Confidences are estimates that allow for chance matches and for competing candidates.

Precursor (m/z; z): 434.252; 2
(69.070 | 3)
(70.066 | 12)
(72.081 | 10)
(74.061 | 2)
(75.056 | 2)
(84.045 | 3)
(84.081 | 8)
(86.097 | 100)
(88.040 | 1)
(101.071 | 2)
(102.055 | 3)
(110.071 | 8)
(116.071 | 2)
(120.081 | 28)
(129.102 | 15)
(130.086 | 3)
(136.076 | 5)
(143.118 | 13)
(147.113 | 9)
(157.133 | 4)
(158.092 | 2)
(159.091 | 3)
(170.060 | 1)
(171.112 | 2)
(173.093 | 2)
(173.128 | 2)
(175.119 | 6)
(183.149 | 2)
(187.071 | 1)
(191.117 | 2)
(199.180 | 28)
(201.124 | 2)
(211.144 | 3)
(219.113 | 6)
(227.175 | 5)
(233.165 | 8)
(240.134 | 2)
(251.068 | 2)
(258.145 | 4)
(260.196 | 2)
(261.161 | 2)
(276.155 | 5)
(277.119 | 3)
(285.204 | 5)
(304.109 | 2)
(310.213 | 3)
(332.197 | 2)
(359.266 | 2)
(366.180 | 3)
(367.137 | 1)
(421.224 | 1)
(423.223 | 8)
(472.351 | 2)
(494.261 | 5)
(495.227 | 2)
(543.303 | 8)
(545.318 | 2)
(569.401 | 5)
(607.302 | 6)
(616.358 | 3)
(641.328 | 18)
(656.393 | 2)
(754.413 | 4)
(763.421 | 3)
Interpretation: IIFAFEK - secure
PTMs: none
Calculated mass: 866.4902 Da
Bond coverage: 6 of 6
Residues whose order the peaks leave open: none
Peak annotations:
(69.070 | 3) "none"
(70.066 | 12) "none"
(72.081 | 10) "none"
(74.061 | 2) "none"
(75.056 | 2) "none"
(84.045 | 3) "imm. E-H2O"
(84.081 | 8) "imm. K-NH3"
(86.097 | 100) "imm. L/I"
(88.040 | 1) "none"
(101.071 | 2) "none"
(102.055 | 3) "imm. E"
(110.071 | 8) "none"
(116.071 | 2) "none"
(120.081 | 28) "imm. F"
(129.102 | 15) "y1-H2O"
(130.086 | 3) "y1-NH3"
(136.076 | 5) "none"
(143.118 | 13) "none"
(147.113 | 9) "y1"
(157.133 | 4) "none"
(158.092 | 2) "none"
(159.091 | 3) "none"
(170.060 | 1) "none"
(171.112 | 2) "none"
(173.093 | 2) "none"
(173.128 | 2) "none"
(175.119 | 6) "none"
(183.149 | 2) "none"
(187.071 | 1) "none"
(191.117 | 2) "int. FA-CO"
(199.180 | 28) "a2"
(201.124 | 2) "none"
(211.144 | 3) "none"
(219.113 | 6) "int. FA"
(227.175 | 5) "b2"
(233.165 | 8) "int. IF-CO"
(240.134 | 2) "none"
(251.068 | 2) "none"
(258.145 | 4) "y2-H2O"
(260.196 | 2) "none"
(261.161 | 2) "int. IF"
(276.155 | 5) "y2"
(277.119 | 3) "int. FE"
(285.204 | 5) "none"
(304.109 | 2) "none"
(310.213 | 3) "none"
(332.197 | 2) "int. IFA"
(359.266 | 2) "none"
(366.180 | 3) "int. FAF"
(367.137 | 1) "none"
(421.224 | 1) "none"
(423.223 | 8) "y3"
(472.351 | 2) "none"
(494.261 | 5) "y4"
(495.227 | 2) "int. FAFE"
(543.303 | 8) "none"
(545.318 | 2) "none"
(569.401 | 5) "none"
(607.302 | 6) "none"
(616.358 | 3) "none"
(641.328 | 18) "y5"
(656.393 | 2) "none"
(754.413 | 4) "y6"
(763.421 | 3) "none"

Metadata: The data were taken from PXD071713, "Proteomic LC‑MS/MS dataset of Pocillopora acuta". Species: Pocillopora acuta. The sample: material: whole larvae (pool of 10); time: stage 4 settler. Proteins were subjected to digestion with trypsin. MS2 spectra: HCD, acquired on Q Exactive HF.